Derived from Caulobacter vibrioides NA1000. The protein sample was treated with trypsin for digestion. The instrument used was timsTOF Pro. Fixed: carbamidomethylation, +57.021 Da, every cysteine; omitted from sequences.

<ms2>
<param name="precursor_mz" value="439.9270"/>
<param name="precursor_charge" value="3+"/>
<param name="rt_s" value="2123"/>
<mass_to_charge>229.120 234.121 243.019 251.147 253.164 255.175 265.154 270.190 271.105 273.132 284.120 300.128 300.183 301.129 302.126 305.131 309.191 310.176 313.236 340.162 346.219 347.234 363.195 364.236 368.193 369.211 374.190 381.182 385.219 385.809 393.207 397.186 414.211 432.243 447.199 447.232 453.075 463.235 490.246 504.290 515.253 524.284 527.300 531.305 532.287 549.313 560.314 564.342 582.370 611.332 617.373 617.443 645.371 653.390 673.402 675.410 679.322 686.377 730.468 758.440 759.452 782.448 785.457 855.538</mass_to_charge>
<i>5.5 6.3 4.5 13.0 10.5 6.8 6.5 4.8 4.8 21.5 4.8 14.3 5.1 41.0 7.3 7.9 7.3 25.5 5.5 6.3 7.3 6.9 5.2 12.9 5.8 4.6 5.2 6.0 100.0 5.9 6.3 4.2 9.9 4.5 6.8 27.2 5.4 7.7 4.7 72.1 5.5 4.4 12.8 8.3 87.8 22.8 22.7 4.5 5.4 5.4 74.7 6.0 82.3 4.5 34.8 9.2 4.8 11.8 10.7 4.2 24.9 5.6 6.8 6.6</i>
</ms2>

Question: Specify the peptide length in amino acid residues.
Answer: 10 residues in total.

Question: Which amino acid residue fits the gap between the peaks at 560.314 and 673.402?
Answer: A gap of 113.088 fits leucine or isoleucine (L/I), residue mass 113.084.

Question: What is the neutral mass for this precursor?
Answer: 1316.759 Da, i.e. (m/z − 1.00728) × 3.

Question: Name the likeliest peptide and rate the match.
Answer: IRDFIILHYK (confidence 99%)

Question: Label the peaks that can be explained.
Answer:
310.176	y2
447.232	y3
560.314	y4
673.402	y5
270.190	b2
385.219	b3
532.287	b4
645.371	b5
253.164	b2-NH3
368.193	b3-NH3
504.290	a4
617.373	a5
273.132	int. HY-CO
301.129	int. HY
364.236	int. ILH
414.211	int. LHY
527.300	int. ILHY

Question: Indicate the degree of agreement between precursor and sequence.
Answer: The m/z should be 439.9274 in theory, so the error is -1.0 ppm.

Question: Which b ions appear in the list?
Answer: b2, b3, b4 and b5.

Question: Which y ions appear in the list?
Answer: y2, y3, y4 and y5.

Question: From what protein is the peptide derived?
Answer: Tryptophan halogenase superfamily protein (CCNA_01831, A0A0H3C7I5), residues 384 to 393; it is shared, with other genes numbering 1.